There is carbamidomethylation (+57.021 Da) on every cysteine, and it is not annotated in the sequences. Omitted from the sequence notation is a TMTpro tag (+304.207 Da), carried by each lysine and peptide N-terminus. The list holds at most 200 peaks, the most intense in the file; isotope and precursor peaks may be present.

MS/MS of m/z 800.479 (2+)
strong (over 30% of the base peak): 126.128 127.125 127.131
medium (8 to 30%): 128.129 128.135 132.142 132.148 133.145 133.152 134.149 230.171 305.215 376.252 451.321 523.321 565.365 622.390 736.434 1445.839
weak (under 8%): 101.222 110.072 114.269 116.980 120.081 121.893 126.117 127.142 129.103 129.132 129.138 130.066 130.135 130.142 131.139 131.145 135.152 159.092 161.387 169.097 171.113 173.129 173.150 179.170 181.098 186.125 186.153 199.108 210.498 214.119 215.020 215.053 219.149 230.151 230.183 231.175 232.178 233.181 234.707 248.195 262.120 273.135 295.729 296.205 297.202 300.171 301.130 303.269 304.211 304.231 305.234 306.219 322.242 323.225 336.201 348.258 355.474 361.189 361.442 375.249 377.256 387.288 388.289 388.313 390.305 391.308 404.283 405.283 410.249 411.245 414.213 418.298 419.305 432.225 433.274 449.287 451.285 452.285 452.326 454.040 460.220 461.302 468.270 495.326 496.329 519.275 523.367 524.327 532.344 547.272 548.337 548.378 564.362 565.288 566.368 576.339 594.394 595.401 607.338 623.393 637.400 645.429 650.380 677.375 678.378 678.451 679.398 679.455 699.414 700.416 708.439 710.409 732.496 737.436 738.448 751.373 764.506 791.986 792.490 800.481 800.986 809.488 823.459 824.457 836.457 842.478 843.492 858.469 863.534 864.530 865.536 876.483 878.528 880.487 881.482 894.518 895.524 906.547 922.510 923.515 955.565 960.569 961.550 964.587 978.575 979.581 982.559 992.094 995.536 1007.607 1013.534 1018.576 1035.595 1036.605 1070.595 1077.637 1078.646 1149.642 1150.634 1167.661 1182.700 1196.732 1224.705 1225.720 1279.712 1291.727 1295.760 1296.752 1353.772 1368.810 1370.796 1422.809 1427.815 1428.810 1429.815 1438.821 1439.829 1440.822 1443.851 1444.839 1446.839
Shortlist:
1. AFVNWINK	0.99
PTMs: only the fixed ones
Molecular formula: C64[13C]14H120N14[15N]4O17
Monoisotopic mass: 1598.9430 Da
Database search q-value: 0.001
Observed mass: 1598.943 Da
Specificity: one end was not made by the enzyme
Order not shown by the fragments: none
Ions assigned:
- y1, 451.321
- y2, 565.365
- y3, 678.451
- y4, 864.530
- y5, 978.575
- y6, 1077.637
- y7, 1224.705
- b1, 376.252
- b2, 523.321
- b3, 622.390
- b4, 736.434
- b5, 922.510
- b6, 1035.595
- b7, 1149.642
- y2-NH3, 548.337
- y5-NH3, 961.550
- b6-NH3, 1018.576
- a1, 348.258
- a2, 495.326
- a3, 594.394
- a4, 708.439
- a5, 894.518
- a6, 1007.607
- parent^2, 800.481
- VN-CO internal, 186.125
- VN internal, 214.119
- NW-CO internal, 273.135
- WI internal, 300.171
- NW internal, 301.130
- FVN internal, 361.189
- NWI internal, 414.213
- FVNW internal, 547.272
- imm(F), 120.081
- imm(W), 159.092
- whole tag, 305.215
- reporter ion, 126.117
- reporter ion, 126.128
- reporter ion, 127.125
- reporter ion, 127.131
- reporter ion, 128.129
- reporter ion, 128.135
- reporter ion, 129.132
- reporter ion, 129.138
- reporter ion, 130.135
- reporter ion, 130.142
- reporter ion, 131.139
- reporter ion, 131.145
- reporter ion, 132.142
- reporter ion, 132.148
- reporter ion, 133.145
- reporter ion, 133.152
- reporter ion, 134.149
- reporter ion, 135.152
- whole tag isotope, 306.219
- b1 isotope, 377.256
- y1 isotope, 452.326
- a2 isotope, 496.329
- b2 isotope, 524.327
- y2 isotope, 566.368
- a3 isotope, 595.401
- b3 isotope, 623.393
- y3 isotope, 679.455
- b4 isotope, 737.436
- parent^2 isotope, 800.986
- y4 isotope, 865.536
- a5 isotope, 895.524
- b5 isotope, 923.515
- y5 isotope, 979.581
- b6 isotope, 1036.605
- y6 isotope, 1078.646

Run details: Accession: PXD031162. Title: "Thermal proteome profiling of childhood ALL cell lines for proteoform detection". Source species: Homo sapiens. Proteins were digested with trypsin. Instrument and fragmentation method: Q Exactive HF, HCD.